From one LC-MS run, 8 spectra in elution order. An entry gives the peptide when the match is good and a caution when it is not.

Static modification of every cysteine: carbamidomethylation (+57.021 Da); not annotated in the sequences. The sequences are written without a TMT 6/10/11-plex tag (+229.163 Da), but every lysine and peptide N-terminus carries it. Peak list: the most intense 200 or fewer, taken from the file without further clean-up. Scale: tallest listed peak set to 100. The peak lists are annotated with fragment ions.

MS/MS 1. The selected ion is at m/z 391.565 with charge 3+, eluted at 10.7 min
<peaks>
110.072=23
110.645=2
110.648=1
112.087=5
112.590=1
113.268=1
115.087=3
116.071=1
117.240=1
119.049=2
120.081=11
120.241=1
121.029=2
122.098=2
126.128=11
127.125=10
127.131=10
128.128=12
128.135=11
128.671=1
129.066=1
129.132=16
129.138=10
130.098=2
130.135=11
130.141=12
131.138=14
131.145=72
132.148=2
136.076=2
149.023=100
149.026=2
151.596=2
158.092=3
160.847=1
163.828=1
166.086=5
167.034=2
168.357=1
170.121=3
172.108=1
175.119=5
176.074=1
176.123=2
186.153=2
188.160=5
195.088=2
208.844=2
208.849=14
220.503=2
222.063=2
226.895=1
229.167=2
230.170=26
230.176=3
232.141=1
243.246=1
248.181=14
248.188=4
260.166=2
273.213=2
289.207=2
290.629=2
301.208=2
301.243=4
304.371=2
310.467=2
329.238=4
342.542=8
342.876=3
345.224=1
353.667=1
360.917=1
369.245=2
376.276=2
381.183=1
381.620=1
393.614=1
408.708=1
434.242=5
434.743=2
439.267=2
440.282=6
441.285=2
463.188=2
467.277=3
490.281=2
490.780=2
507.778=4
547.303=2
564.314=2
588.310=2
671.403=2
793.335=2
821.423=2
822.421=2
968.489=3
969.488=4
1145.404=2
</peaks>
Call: unidentified

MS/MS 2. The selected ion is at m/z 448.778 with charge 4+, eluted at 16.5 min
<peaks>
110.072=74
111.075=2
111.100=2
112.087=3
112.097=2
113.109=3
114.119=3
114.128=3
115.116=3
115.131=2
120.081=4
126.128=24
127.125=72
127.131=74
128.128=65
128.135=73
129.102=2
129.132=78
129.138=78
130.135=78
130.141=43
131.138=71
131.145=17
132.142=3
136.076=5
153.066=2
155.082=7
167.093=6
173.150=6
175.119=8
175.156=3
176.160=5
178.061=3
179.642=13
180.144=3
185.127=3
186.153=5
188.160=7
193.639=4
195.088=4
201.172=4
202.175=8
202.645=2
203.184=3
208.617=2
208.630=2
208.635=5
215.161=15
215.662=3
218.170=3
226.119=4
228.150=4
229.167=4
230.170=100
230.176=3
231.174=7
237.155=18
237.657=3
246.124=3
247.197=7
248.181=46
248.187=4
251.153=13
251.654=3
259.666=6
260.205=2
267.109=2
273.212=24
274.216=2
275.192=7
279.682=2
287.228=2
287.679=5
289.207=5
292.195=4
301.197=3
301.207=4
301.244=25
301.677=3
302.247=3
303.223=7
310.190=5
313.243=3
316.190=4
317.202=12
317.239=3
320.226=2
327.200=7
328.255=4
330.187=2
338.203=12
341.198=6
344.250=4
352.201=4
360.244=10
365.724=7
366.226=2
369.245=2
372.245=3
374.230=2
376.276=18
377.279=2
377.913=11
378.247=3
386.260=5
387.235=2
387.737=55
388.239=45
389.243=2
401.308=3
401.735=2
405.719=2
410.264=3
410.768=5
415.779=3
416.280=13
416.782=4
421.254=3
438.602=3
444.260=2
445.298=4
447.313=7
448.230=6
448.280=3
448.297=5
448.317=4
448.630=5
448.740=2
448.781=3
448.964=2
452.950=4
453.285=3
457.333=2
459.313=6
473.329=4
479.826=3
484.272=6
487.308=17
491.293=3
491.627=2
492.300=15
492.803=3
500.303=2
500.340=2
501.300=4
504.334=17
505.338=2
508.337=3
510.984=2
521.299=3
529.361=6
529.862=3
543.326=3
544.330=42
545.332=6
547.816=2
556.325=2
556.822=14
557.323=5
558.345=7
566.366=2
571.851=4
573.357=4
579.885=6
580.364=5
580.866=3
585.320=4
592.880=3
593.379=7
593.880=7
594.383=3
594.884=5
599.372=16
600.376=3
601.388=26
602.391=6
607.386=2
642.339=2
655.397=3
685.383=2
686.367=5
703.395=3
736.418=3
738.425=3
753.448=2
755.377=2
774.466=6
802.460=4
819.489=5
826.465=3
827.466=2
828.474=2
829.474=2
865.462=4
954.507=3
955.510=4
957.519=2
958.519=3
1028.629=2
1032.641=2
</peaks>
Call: not identified

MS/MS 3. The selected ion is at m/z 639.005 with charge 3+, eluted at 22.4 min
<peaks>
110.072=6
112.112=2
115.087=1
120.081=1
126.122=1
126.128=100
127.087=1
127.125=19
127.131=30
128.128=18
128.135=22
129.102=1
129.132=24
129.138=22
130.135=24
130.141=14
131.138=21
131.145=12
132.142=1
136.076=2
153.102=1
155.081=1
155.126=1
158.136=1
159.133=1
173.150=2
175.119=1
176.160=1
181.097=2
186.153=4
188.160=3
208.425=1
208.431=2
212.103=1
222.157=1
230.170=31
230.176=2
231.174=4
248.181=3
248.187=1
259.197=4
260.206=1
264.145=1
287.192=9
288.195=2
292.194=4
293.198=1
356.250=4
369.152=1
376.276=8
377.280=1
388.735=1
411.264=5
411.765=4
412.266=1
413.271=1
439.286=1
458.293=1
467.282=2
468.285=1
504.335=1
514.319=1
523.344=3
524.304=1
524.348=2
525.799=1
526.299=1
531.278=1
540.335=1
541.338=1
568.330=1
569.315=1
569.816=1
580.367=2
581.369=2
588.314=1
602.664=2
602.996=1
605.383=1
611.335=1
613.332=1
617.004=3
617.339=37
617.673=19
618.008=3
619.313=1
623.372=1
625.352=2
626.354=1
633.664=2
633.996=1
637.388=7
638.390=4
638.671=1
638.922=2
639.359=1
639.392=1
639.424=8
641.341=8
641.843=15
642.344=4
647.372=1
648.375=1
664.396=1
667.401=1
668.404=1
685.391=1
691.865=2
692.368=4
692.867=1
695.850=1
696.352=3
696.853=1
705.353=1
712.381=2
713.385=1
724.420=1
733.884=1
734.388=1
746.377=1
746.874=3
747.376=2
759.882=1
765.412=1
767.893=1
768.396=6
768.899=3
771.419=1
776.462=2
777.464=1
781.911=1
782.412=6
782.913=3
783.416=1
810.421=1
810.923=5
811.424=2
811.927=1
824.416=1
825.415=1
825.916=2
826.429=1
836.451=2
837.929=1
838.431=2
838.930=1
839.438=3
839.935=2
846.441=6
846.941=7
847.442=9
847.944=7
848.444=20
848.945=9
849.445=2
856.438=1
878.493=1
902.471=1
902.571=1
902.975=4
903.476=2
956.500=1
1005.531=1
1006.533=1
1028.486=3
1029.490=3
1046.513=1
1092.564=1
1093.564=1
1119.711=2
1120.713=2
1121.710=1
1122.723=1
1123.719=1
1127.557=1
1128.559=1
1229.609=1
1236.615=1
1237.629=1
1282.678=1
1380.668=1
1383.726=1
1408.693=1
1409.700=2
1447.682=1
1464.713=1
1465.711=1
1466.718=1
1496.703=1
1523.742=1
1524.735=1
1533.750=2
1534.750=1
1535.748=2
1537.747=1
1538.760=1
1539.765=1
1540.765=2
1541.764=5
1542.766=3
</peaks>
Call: unknown

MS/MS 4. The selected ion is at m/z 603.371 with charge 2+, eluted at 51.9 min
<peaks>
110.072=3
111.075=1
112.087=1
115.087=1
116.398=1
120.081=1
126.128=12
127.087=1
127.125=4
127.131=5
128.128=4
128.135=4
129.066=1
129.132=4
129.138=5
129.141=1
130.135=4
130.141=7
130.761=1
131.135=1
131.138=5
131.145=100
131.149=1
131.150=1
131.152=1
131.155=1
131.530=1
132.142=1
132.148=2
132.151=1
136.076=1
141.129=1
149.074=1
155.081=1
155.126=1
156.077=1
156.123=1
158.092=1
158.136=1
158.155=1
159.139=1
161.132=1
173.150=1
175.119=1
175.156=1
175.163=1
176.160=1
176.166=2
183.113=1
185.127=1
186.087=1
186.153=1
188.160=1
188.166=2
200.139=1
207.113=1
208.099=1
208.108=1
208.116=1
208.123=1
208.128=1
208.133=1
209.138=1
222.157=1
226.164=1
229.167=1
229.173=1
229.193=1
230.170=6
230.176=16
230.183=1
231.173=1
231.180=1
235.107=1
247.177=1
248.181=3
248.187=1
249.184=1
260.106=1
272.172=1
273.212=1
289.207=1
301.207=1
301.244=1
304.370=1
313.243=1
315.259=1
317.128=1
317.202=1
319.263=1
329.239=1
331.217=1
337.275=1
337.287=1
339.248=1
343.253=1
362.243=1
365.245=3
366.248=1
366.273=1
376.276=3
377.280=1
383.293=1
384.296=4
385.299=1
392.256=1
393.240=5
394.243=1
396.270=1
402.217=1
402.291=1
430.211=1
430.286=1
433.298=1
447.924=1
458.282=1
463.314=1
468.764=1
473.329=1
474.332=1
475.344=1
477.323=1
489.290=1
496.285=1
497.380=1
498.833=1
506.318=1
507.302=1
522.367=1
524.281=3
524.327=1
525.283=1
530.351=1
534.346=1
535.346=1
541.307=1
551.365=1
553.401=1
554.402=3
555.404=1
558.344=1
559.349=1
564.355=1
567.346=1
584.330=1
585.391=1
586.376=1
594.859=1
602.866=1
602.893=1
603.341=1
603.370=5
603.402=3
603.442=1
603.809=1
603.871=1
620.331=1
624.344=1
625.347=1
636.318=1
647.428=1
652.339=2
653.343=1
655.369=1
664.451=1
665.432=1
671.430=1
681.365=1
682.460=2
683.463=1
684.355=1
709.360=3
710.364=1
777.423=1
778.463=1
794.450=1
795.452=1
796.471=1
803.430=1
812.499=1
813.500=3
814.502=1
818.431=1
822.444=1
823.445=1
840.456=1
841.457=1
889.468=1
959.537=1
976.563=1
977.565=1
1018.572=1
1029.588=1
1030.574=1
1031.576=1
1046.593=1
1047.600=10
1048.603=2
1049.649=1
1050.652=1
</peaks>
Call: not identified

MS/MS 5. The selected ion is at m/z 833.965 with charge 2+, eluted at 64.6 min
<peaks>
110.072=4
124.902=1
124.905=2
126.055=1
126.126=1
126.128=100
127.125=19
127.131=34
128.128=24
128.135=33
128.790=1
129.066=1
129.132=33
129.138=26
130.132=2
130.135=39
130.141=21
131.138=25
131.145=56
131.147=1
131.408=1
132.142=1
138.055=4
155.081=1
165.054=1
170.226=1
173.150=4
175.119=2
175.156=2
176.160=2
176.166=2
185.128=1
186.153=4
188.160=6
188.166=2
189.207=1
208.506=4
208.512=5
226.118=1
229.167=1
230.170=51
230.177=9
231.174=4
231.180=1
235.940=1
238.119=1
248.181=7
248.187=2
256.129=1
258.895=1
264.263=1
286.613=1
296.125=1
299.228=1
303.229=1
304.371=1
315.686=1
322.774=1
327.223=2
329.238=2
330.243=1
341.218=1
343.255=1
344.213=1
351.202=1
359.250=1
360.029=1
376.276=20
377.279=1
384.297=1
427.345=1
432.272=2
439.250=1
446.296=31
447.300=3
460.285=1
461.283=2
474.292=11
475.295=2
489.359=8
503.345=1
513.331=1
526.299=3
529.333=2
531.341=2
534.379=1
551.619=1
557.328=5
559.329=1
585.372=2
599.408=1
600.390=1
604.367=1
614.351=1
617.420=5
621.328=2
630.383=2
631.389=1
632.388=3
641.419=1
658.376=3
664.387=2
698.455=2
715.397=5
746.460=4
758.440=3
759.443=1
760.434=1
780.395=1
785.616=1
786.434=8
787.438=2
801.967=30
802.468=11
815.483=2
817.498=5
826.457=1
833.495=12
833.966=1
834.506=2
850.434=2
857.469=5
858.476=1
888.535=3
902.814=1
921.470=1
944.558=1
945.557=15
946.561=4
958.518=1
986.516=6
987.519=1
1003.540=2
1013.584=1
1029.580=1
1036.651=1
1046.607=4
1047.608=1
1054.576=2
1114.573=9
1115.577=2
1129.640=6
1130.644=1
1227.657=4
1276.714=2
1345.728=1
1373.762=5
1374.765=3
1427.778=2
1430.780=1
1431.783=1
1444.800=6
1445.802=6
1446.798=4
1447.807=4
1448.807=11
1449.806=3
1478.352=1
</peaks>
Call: no peptide assigned

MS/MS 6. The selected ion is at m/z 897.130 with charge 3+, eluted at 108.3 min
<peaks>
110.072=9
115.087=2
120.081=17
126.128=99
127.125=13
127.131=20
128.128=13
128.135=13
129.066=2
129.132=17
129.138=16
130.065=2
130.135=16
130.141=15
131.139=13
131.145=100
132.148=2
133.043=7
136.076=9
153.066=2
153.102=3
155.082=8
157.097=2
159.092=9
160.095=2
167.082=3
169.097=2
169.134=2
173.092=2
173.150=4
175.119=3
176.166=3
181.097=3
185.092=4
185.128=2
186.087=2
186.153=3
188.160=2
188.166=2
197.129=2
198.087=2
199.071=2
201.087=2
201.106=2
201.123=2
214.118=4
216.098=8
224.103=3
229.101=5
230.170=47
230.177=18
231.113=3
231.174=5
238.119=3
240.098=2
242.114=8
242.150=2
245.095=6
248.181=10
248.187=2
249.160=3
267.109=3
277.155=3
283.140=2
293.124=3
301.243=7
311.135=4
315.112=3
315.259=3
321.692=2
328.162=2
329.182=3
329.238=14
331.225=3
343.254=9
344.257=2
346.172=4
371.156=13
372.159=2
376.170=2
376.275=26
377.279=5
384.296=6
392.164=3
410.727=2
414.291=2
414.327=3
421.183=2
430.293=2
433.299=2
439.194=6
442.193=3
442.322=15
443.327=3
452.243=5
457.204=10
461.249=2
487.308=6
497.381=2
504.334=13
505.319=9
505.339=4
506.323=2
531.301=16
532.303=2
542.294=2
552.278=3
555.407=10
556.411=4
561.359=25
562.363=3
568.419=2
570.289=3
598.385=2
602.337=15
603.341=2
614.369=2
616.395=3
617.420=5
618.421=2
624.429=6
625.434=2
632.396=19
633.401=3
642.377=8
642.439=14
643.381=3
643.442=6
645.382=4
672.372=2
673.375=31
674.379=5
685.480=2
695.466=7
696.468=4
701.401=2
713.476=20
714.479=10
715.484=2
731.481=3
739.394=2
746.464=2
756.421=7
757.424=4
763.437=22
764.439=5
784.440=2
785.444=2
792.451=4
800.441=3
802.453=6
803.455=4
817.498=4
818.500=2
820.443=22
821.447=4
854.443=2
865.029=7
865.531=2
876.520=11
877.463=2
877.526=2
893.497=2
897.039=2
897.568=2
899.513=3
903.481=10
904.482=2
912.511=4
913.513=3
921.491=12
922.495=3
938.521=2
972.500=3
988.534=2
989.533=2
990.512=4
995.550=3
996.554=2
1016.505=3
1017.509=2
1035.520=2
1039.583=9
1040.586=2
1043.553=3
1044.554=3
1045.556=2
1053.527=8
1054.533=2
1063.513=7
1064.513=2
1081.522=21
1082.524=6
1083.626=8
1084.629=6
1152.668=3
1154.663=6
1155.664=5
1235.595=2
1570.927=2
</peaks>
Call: unassigned

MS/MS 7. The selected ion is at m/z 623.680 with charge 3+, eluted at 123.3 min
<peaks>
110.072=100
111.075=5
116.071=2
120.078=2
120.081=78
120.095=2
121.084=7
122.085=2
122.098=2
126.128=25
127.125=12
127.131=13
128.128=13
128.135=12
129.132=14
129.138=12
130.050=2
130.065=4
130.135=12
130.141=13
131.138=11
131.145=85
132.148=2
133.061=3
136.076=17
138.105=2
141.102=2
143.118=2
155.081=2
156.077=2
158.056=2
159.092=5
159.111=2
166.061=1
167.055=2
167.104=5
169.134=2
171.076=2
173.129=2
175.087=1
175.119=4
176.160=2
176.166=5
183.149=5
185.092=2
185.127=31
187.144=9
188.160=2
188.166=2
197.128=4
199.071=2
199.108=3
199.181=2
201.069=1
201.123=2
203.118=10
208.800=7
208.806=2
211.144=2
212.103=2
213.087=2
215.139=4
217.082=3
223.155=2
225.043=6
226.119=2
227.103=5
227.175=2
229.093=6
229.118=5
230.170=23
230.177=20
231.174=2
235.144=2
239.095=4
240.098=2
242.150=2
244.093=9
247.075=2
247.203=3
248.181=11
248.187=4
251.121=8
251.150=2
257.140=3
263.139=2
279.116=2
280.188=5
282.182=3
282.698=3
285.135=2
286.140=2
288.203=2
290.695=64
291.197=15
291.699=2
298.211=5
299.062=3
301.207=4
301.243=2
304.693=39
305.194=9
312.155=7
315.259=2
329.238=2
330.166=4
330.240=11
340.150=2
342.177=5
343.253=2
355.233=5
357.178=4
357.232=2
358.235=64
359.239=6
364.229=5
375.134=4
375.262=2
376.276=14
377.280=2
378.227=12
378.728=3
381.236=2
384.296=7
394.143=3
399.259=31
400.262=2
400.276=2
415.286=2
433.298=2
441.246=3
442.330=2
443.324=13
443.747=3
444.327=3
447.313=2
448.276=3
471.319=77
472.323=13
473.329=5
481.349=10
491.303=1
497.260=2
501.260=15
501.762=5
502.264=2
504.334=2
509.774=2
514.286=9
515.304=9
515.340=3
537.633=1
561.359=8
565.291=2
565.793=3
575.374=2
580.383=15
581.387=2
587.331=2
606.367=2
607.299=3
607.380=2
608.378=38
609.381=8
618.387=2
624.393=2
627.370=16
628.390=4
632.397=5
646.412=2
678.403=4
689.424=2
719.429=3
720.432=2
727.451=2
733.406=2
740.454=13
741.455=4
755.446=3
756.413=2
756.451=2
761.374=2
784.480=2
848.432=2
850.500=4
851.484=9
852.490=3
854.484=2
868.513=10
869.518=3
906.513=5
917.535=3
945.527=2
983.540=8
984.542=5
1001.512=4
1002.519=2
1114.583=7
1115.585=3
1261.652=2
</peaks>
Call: unknown

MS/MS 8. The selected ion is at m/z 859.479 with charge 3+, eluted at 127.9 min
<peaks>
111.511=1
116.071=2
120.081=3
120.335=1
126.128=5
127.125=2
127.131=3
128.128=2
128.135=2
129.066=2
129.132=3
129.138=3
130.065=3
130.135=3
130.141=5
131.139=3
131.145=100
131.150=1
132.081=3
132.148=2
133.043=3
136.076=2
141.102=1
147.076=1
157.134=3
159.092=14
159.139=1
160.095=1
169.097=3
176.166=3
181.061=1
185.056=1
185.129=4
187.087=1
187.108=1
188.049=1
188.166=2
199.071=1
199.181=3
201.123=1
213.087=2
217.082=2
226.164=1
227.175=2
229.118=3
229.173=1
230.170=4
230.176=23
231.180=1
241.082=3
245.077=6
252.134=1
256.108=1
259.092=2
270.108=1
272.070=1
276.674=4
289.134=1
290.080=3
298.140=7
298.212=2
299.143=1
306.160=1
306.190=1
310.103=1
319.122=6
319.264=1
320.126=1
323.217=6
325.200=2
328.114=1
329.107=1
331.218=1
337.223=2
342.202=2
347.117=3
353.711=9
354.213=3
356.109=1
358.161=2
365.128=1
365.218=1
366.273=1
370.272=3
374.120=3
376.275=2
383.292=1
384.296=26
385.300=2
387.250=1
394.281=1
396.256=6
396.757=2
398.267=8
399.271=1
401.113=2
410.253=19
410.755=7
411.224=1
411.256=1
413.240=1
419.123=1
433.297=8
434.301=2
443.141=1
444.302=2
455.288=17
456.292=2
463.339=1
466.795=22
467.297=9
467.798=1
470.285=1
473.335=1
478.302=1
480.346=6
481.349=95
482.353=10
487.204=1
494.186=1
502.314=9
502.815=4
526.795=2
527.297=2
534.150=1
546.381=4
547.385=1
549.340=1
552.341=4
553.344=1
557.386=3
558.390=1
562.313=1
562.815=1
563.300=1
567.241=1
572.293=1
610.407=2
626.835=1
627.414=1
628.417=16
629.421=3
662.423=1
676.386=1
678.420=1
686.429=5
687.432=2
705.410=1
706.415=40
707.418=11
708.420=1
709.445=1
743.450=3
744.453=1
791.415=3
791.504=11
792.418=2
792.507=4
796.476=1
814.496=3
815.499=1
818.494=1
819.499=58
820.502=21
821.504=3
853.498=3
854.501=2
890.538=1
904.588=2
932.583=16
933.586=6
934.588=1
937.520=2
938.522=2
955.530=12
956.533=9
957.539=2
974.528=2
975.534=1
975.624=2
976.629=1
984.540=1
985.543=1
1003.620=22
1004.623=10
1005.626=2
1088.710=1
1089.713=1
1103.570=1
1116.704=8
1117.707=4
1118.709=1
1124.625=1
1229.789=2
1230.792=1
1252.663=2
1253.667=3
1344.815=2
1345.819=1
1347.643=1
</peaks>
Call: not identified

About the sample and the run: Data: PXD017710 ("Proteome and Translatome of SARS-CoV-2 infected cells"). Origin (species): Homo sapiens. Human cells were infected with SARS-CoV-2 and their proteome and translatome were profiled at 2, 6, 10 and 24 hours after infection. Samples were multiplexed with TMT labelling, with a bridge channel of control sample, and the pooled multiplex was fractionated by high-pH reversed-phase chromatography. Conditions of this sample: run type: fraction series; material: cells; fraction: 6. Peptides were produced with trypsin as the protease. Which instrument and fragmentation? Q Exactive HF and HCD.